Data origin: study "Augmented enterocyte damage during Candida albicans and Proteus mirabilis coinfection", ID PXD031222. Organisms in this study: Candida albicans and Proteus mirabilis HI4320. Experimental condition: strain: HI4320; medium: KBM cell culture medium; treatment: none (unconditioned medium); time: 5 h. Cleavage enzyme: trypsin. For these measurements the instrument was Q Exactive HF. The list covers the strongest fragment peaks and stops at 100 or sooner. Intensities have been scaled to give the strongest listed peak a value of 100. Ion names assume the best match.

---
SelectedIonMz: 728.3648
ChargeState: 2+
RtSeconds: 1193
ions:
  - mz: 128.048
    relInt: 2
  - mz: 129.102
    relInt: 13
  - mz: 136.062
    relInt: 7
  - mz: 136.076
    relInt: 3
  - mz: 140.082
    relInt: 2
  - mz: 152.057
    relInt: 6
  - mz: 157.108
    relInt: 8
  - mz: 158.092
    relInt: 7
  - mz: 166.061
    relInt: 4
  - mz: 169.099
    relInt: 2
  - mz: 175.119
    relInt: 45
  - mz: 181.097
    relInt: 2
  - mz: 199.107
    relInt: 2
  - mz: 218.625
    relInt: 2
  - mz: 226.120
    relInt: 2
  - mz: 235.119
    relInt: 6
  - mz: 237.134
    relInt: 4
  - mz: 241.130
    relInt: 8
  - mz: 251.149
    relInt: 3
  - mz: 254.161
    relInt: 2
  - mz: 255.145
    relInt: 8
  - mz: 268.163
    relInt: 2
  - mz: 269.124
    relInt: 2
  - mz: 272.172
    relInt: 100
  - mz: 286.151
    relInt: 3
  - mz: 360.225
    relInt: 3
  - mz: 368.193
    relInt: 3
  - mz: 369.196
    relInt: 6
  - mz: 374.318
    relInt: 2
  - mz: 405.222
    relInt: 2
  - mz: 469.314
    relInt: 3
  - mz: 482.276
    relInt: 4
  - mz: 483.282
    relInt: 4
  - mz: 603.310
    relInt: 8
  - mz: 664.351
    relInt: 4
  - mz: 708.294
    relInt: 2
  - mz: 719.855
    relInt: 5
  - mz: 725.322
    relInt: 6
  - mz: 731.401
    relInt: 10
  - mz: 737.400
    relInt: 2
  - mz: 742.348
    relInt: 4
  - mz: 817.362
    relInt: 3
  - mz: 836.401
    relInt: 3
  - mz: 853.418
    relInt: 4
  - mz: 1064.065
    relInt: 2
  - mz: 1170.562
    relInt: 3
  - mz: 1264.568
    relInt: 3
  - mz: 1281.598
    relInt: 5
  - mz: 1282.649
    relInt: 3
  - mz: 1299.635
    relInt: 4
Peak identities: 175.119: y1 +R, 603.310: y5, 731.401: y6 +K, 1170.562: y9 +FYE, 1299.635: y10 +E, 286.151: b2 +RE, 725.322: b5 +FYE, 853.418: b6 +K, 1281.598: b10, 157.108: y1-H2O, 158.092: y1-NH3, 269.124: b2-NH3, 708.294: b5-NH3, 836.401: b6-NH3, 1264.568: b10-NH3, 405.222: a3, 719.855: precursor-NH3++, 136.076: imm(Y)
Assignment: REFYEKPTTER, probability 0.99
Modifications: none
Chemical formula: C64H98N18O21
Calculated monoisotopic mass: 1454.7154 Da
Precursor mass error: -0.2 ppm
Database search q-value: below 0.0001
Order not shown by the fragments: F3-E5, P7-E10